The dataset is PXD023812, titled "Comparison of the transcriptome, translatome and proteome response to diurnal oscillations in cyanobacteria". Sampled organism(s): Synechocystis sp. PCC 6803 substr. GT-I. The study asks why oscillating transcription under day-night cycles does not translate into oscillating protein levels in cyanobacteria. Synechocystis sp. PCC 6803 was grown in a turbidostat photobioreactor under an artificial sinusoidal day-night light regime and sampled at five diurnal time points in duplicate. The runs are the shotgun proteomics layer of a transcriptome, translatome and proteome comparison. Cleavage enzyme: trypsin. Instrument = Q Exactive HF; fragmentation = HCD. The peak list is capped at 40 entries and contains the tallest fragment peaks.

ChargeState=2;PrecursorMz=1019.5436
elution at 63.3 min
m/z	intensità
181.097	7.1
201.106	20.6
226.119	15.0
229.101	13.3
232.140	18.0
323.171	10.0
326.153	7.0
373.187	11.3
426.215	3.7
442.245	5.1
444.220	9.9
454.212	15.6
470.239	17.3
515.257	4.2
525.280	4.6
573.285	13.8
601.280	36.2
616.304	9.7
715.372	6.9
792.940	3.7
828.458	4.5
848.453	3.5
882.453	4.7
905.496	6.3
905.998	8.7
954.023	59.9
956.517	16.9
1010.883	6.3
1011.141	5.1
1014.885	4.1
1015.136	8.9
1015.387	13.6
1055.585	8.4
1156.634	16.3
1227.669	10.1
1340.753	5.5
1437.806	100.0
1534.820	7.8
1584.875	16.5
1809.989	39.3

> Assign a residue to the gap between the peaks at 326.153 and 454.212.
They sit 128.059 apart, and that matches glutamine (Q) (residue mass 128.059).

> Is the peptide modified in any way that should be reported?
No, none.

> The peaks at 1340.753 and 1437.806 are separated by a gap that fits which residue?
A gap of 97.053 fits proline (P), residue mass 97.053.

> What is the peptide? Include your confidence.
* MPPQFPLATVGALVTAPDGR	almost certain

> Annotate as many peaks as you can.
232.140 → y2
444.220 → y4
515.257 → y5
616.304 → y6
715.372 → y7
828.458 → y8
956.517 → y10
1055.585 → y11
1156.634 → y12
1227.669 → y13
1340.753 → y14
1437.806 → y15
1584.875 → y16
792.940 → y16++
1809.989 → y18
905.496 → y18++
954.023 → y19++
229.101 → b2
326.153 → b3
454.212 → b4
601.280 → b5
882.453 → b8
848.453 → y17-NH3++
201.106 → a2
426.215 → a4
573.285 → a5
226.119 → internal-PQ
323.171 → internal-PPQ
373.187 → internal-PQF
470.239 → internal-PPQF
905.998 → y18++ isotope

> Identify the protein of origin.
Sll1537 protein (sll1537, P74341), residues 1 to 20.